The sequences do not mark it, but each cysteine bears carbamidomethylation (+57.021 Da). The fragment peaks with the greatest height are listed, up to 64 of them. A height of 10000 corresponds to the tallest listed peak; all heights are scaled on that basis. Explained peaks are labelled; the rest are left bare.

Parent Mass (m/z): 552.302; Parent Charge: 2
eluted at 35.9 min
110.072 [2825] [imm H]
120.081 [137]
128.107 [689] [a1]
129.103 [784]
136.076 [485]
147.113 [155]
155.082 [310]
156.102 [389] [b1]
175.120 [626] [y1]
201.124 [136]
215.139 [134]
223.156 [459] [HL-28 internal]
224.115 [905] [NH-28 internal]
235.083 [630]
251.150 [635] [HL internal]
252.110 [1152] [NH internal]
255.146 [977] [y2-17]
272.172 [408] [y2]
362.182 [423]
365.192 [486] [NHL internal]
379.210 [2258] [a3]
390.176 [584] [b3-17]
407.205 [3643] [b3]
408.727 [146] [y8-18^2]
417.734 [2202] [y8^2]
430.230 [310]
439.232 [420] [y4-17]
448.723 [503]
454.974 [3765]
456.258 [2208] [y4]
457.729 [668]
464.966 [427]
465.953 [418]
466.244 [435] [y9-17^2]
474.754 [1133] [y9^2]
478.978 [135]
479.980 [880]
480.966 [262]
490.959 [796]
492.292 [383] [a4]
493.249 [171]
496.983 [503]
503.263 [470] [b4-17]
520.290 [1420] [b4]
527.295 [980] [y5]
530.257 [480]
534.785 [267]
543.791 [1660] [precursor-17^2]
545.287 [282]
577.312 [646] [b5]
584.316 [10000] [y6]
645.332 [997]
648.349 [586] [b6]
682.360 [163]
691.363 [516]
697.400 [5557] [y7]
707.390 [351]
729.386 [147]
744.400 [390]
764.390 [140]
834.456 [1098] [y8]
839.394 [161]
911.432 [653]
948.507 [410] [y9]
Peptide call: (ac)-INHLGAPSPR, probability 0.99
Modified residues: acetylation on the N-terminus
Formula: C48H78N16O14
Theoretical neutral mass: 1102.5883 Da
Matched intensity: 73%
From protein: Protocadherin alpha-C2 (PCDHAC2, Q9Y5I4)
Location: 79-88

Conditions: Origin (species): Homo sapiens. Peptides were generated by digestion with trypsin. Fragmentation method: HCD.